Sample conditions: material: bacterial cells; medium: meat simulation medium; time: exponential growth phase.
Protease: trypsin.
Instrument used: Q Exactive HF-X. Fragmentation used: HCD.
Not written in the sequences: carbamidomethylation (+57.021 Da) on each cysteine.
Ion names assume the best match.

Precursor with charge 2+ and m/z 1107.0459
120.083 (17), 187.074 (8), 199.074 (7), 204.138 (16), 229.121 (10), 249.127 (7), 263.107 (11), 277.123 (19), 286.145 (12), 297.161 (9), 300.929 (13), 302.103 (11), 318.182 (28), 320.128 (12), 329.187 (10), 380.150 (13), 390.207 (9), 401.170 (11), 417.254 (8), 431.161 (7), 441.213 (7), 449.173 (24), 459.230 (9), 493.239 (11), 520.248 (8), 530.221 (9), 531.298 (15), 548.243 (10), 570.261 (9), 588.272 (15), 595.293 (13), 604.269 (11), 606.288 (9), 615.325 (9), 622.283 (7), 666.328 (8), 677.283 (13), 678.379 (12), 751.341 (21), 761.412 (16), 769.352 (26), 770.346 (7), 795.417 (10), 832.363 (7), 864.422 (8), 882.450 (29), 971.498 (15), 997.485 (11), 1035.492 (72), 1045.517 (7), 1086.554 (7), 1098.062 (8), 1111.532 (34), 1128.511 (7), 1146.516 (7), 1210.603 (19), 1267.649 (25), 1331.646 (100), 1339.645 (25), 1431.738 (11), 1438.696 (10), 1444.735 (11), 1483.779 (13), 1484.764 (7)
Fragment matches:
120.083,imm. F
204.138,y2
249.127,a2
277.123,b2
286.145,internal LDG
297.161,internal PAQ
380.150,internal SEY
390.207,b3
459.230,b4-H2O
493.239,internal LSEY
588.272,b5-H2O
606.288,b5
666.328,y13 2+
751.341,b6-H2O
769.352,b6
864.422,b7-H2O
971.498,y10-CH4SO
1035.492,y10
1267.649,y13-CH4SO
1331.646,y13
1444.735,y14
Call: EFLSEYLPAQPGNM[Oxidation]STLDGK - 90%
Theoretical neutral mass: 2212.0358 Da; Intensity explained: 46%; Cleavages seen: 7 of 19; Organism: Brochothrix thermosphacta; Residues the ladder does not order: E1-F2, S4-E5, P8-Q10, P11-D18, G19-K20